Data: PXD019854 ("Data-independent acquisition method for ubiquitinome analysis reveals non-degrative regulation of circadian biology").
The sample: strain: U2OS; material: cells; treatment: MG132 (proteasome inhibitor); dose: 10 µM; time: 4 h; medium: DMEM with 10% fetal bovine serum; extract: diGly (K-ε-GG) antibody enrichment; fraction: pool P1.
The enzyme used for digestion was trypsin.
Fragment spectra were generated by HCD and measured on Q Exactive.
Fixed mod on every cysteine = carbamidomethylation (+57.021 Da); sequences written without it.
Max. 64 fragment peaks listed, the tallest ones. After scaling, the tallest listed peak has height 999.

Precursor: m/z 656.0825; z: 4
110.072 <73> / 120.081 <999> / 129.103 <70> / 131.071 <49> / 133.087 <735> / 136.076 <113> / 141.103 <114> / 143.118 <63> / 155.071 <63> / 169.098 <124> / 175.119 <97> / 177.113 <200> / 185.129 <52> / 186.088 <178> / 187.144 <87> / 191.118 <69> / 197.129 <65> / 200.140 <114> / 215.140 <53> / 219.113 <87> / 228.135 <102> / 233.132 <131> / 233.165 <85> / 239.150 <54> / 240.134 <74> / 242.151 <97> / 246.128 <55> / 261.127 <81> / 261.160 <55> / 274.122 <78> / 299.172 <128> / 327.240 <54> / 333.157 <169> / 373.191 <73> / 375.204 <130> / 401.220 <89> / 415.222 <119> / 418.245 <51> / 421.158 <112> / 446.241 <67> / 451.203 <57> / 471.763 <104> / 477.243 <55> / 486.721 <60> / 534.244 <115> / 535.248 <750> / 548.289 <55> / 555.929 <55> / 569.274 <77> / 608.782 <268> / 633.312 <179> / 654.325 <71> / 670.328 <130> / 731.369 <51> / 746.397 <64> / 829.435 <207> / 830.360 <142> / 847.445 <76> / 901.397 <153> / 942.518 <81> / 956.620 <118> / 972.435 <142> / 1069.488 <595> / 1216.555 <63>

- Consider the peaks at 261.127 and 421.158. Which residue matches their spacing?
  Spacing 160.031 -> cysteine (C) with carbamidomethylation, residue mass 160.031.

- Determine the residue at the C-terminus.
  Residue: arginine (R).

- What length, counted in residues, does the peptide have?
  Its length is 23 residues.

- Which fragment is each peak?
  imm. H 110.072; imm. F 120.081; int. PA-CO 141.103; int. PA 169.098; y1 175.119; int. AN 186.088; int. LT-CO 187.144; int. FA-CO 191.118; b2-CH4SO 197.129; int. NL-CO 200.140; int. LT 215.140; int. FA 219.113; int. NL 228.135; a2 233.132; int. IF-CO 233.165; int. PAA 240.134; int. IC-CO 246.128; b2 261.127; int. IF 261.160; int. IC 274.122; int. ANL 299.172; int. FAN 333.157; int. CLV 373.191; int. NLF 375.204; b3 421.158; int. IFAN 446.241; y8++ 451.203; y9++ 486.721; b4 534.244; y10++ 535.248; y11++ 608.782; b5 633.312; y6 670.328; b6 746.397; b7-H2O 829.435; y7 830.360; b7 847.445; y8 901.397; b8-H2O 942.518; y9 972.435; y10 1069.488; y11 1216.555

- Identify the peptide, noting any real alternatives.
  M(ox)ICLVLTIFANLFPAACTGAHER (firm)